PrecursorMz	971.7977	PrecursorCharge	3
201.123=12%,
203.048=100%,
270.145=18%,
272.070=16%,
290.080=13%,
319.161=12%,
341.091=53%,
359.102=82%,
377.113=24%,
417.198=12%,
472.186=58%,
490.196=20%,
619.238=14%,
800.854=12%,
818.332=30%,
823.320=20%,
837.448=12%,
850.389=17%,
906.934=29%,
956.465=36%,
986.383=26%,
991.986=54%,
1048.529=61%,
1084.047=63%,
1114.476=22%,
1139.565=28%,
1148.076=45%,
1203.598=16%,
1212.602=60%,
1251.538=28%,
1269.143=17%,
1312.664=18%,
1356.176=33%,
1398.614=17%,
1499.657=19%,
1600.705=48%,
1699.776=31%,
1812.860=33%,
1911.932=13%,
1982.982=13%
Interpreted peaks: 201.123: int(SL) | 203.048: b1 | 272.070: b2-H2O | 290.080: b2 | 319.161: y3 | 359.102: b3-H2O | 377.113: b3 | 417.198: int(SSLE) | 472.186: b4-H2O | 490.196: b4 | 619.238: b5 | 800.854: y13 2+ | 818.332: b7 | 823.320: y7 | 850.389: y14 2+ | 906.934: y15 2+ | 956.465: y16 2+ | 986.383: y8 | 991.986: y17 2+ | 1048.529: y18 2+ | 1084.047: y19 2+ | 1114.476: y9 | 1139.565: y20-NH3 2+ | 1148.076: y20 2+ | 1203.598: y21-H2O 2+ | 1212.602: y21 2+ | 1251.538: y10 | 1269.143: y22 2+ | 1312.664: y23 2+ | 1356.176: y24 2+ | 1398.614: y11 | 1499.657: y12 | 1600.705: y13 | 1699.776: y14 | 1812.860: y15 | 1911.932: y16 | 1982.982: y17
Best hit: [Acetyl]-C[Carbamidomethyl]SSLEQALAVLVTTFHKYSC[Carbamidomethyl]QEGDK (confidence 99%)
Modifications: acetylation on the N-terminus, carbamidomethylation on C1 and carbamidomethylation on C20
Formula: C125H197N33O43S2
Monoisotopic mass: 2912.3684 Da
Protein match: Protein S100-A2 (S100A2, P29034)
Organism: Homo sapiens
Order not fixed by the main ion series: S19-E22, G23-K25

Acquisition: Organism: Homo sapiens. Recorded for this sample: material: lung tissue; clinical group: lung adenocarcinoma tumor; method: nanoLC-MS/MS, Q Exactive Plus, data-dependent, label-free. Fragmentation = HCD.